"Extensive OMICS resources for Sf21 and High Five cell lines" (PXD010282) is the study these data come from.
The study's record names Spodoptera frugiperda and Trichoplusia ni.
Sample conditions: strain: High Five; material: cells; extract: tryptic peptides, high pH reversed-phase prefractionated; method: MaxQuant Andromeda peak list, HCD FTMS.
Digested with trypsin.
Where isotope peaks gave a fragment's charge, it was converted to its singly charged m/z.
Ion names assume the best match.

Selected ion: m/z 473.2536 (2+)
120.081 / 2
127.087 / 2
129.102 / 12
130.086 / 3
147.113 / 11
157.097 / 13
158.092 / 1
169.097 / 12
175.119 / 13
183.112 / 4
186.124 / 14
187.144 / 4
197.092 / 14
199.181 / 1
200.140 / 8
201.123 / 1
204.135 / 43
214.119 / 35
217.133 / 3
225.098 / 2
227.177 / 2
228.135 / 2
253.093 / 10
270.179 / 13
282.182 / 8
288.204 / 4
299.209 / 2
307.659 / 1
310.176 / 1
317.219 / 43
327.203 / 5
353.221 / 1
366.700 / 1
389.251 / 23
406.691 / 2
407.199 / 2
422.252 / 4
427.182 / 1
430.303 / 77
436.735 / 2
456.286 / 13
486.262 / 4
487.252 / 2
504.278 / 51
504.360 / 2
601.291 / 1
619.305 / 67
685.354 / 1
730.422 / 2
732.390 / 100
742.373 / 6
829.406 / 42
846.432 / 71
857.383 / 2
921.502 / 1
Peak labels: 175.119 y1+ +R; 288.204 y2+ +I; 389.251 y3+ +T; 504.278 y4+ +D; 619.305 y5+ +D; 732.390 y6+ +L; 366.700 y6++; 846.432 y7+ +N; 214.119 b2+ +VN; 327.203 b3+ +L; 158.092 y1-NH3+; 487.252 y4-NH3+; 601.291 y5-H2O+; 829.406 y7-NH3+; 197.092 b2-NH3+; 310.176 b3-NH3+; 186.124 a2+; 299.209 a3+; 200.140 internal-NL-CO; 228.135 internal-NL
Plausible peptides:
  VNLDDTIR (99%)
Modified residues: none
Formula: C39H68N12O15
Mass error: -0.1 ppm
Precursor neutral mass: 944.493 Da
Order not fixed by the main ion series: none